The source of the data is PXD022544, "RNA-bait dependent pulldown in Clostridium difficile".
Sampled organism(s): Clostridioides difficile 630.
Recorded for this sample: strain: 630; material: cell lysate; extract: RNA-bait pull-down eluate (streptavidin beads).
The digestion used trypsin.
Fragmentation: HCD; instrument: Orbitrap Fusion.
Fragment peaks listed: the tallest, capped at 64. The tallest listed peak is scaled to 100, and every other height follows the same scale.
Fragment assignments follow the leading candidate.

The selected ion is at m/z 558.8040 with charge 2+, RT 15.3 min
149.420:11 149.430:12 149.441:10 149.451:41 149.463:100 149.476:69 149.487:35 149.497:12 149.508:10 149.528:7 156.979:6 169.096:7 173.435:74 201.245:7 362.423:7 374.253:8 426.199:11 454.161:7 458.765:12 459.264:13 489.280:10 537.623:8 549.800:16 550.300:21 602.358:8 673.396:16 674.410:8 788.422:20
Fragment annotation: y3+ = 374.253; y4+ = 489.280; y5+ = 602.358; y6+ = 673.396; y7+ = 788.422; y8++ = 458.765; b4-H2O+ = 426.199; p-H2O++ = 549.800; p-NH3++ = 550.300; y8++ 13C = 459.264
What it could be:
#1 EAKDALDKAR	secure, 99%
Formula: C46H81N15O17
Monoisotopic mass: 1115.5935 Da
Mass error: -0.0 ppm
Matched intensity: 24%
Bond coverage: 6 of 9
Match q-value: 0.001
Measured neutral mass: 1115.593 Da